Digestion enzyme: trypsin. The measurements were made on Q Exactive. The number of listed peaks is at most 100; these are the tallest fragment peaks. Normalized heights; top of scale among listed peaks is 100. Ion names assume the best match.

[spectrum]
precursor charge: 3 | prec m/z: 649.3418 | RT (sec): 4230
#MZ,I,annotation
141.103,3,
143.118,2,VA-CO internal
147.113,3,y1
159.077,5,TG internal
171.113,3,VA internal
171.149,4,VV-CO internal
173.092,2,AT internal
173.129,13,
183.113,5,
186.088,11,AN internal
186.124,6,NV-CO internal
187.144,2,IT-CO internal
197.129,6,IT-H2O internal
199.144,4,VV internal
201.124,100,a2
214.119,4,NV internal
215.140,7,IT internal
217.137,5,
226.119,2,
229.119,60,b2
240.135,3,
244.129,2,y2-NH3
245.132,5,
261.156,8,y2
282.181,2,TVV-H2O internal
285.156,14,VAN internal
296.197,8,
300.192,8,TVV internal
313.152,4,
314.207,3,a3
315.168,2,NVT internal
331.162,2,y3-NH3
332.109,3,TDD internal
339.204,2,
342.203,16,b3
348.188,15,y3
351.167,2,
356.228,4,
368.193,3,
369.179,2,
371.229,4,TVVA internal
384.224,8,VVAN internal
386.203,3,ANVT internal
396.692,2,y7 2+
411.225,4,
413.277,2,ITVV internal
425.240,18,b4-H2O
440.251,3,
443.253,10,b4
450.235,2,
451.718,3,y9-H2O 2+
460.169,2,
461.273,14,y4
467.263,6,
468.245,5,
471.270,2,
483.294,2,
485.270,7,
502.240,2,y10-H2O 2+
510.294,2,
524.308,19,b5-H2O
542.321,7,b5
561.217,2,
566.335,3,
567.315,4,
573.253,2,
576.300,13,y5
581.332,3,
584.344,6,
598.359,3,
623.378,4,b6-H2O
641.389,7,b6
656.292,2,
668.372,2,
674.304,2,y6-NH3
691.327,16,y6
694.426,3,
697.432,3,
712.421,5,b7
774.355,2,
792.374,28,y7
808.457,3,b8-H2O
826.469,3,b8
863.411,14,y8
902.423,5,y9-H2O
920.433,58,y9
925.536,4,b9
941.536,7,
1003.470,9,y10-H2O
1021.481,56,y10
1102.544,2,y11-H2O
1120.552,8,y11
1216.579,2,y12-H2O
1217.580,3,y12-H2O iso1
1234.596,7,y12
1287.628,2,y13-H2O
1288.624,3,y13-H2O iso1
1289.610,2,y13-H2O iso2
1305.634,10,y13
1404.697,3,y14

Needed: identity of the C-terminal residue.
Lysine, written K.

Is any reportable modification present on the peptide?
None to report.

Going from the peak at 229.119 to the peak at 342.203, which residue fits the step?
Peak-to-peak difference 113.084; matches leucine or isoleucine (L/I), residue mass 113.084.

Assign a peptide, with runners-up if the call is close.
DLITVVANVTGATDDLSNK, 0.99

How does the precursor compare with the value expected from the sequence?
The deviation from the calculated m/z of 649.3407 is +1.6 ppm.

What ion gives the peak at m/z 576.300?
The ion y5 gives the peak at m/z 576.300; it corresponds to the last 5 residues (DLSNK), charge 1+.

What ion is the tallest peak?
m/z 201.124 = a2; the first 2 residues (DL), charge 1+, minus CO.